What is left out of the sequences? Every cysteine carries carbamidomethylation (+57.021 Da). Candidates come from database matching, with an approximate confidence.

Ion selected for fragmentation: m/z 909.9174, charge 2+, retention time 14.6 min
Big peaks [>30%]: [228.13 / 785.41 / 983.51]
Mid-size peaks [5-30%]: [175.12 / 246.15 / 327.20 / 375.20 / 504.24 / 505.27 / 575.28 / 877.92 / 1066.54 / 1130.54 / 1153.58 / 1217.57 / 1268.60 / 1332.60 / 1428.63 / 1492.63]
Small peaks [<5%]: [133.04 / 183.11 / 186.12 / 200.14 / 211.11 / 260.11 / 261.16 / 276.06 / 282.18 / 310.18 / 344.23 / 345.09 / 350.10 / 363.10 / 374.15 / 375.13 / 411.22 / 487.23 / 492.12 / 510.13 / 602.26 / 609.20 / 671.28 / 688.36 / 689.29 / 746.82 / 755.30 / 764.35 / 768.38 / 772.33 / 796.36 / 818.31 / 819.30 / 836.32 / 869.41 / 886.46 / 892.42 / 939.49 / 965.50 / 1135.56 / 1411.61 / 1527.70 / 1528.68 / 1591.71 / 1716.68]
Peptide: LNVCDSM(+15.99)PTPLAEEAR
Est. probability: 0.50
Also possible: INVCDSM(+15.99)PTPLAEEAR, 0.50
Leucine and isoleucine cannot be told apart here.
Neutral mass: 1817.820 Da
Marked peaks (top candidate): 133.04 is immonium C(cam); 175.12 is y1; 200.14 is a2; 211.11 is b2-17; 228.13 is b2; 246.15 is y2; 260.11 is int. VC; 276.06 is int. CD; 282.18 is int. PLA; 310.18 is b3-17; 327.20 is b3; 345.09 is int. CDS-18; 350.10 is int. DSM(+15.99); 363.10 is int. CDS; 374.15 is int. NVC; 375.13 is int. VCD; 375.20 is y3; 411.22 is int. PLAE; 487.23 is b4; 504.24 is y4; 510.13 is int. CDSM(+15.99); 575.28 is y5; 602.26 is b5; 671.28 is b6-18; 688.36 is y6; 689.29 is b6; 746.82 is y13(2+); 764.35 is y14-64(2+); 768.38 is y7-17; 772.33 is b7-64; 785.41 is y7; 796.36 is y14(2+); 818.31 is b7-18; 819.30 is b7-17; 836.32 is b7; 877.92 is prec-64(2+); 886.46 is y8; 965.50 is y9-18; 983.51 is y9; 1066.54 is y10-64; 1130.54 is y10; 1153.58 is y11-64; 1217.57 is y11; 1268.60 is y12-64; 1332.60 is y12; 1428.63 is y13-64; 1492.63 is y13; 1527.70 is y14-64; 1591.71 is y14

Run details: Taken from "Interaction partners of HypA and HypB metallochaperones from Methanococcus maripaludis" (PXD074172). The sample material stems from Methanococcus maripaludis. Sample details: material: Strep-Tactin affinity-purified protein complexes. Proteolytic enzyme: trypsin. Recorded on Orbitrap Fusion Lumos.